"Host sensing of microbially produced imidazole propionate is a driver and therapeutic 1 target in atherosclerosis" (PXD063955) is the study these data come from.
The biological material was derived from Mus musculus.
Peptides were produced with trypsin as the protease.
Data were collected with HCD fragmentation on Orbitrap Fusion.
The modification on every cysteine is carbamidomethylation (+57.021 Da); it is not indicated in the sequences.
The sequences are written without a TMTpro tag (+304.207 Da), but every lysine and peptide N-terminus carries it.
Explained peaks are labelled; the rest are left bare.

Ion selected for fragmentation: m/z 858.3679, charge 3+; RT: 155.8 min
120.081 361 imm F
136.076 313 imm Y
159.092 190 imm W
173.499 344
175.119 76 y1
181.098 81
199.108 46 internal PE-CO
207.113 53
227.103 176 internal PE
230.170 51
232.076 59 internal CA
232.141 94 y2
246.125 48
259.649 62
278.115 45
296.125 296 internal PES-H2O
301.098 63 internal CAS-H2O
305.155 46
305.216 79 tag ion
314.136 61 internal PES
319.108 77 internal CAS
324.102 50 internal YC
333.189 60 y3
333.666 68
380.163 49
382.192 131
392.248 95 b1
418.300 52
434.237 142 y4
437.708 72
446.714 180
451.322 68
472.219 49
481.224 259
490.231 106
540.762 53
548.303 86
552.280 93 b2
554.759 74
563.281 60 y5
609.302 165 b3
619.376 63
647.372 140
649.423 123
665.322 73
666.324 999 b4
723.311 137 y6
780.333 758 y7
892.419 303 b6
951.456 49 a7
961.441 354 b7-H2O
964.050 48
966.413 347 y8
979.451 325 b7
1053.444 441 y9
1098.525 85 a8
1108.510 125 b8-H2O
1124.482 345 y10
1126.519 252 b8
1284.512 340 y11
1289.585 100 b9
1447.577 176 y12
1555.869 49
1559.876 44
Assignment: SCGGPESFYCASWGCETTGR [almost certain]
Molecular formula: C101[13C]7H158N28[15N]2O37S3
Monoisotopic mass: 2572.0742 Da
Precursor mass error: +3.0 ppm
Intensity explained: 75%
Cleavages seen: 18 of 19
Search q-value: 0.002
Precursor neutral mass: 2572.082 Da
Residues the ladder does not order: P5-E6